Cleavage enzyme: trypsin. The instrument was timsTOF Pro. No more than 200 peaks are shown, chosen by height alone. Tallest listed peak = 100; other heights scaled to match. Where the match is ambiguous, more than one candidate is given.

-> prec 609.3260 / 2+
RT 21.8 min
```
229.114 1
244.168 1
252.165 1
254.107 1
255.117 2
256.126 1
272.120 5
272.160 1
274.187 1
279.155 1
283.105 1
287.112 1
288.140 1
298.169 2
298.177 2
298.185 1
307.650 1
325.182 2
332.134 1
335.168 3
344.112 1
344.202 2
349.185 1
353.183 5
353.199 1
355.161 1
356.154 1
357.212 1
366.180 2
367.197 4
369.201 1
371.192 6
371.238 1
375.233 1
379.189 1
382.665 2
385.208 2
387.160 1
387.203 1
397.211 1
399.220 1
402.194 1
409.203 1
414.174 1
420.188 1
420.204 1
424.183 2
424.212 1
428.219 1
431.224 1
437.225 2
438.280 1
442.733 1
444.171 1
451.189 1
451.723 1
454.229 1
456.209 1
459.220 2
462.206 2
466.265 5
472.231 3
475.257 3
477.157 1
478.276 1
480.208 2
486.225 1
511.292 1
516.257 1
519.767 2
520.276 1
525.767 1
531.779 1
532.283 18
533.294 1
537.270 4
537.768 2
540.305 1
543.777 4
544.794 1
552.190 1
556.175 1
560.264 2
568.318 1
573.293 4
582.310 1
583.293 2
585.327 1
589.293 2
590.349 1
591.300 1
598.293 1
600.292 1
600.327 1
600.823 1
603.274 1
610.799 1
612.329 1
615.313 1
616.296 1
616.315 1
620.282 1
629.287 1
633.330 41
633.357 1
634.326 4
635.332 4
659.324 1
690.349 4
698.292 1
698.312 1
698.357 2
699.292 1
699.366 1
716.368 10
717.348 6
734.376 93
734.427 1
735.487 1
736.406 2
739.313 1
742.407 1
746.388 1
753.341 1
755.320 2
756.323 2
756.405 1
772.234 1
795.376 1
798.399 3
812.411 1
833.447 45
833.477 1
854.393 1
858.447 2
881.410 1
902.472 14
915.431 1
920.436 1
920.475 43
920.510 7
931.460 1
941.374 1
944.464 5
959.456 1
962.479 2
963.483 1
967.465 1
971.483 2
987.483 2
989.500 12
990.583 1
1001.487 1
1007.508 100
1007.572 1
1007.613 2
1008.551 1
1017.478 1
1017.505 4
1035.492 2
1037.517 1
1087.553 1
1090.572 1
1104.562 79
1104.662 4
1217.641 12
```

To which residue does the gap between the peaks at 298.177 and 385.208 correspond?
It works out to 87.031, which fits serine (S) (residue mass 87.032).

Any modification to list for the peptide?
No, there is none to report.

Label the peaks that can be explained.
274.187 (y2+); 475.257 (y4+); 532.283 (y5+); 633.330 (y6+); 734.376 (y7+); 833.447 (y8+); 920.475 (y9+); 1007.508 (y10+); 1104.562 (y11+); 298.177 (b3+); 385.208 (b4+); 585.327 (b6+); 944.464 (b10+); 615.313 (y6-H2O+); 616.296 (y6-NH3+); 716.368 (y7-H2O+); 717.348 (y7-NH3+); 902.472 (y9-H2O+); 989.500 (y10-H2O+); 543.777 (y11-H2O++); 367.197 (b4-H2O+); 466.265 (b5-H2O+); 812.411 (b9-H2O+); 357.212 (a4+); 600.327 (precursor-H2O++); 1217.641 (precursor+); 371.192 (internal PSSV); 600.823 (precursor-H2O++ isotope)

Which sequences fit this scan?
1. IPSSVTTGSNVR - 99%

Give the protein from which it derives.
Junctional adhesion molecule A (LOC113074411, A0A6P6N1Y8, Carassius auratus), residues 130 to 141 (shared; other genes: 6).

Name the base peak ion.
The signal at m/z 1007.508 corresponds to y10+, namely the last 10 residues (SSVTTGSNVR), charge 1+.

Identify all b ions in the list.
b3, b4, b6 and b10.

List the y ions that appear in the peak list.
y2, y4, y5, y6, y7, y8, y9, y10 and y11.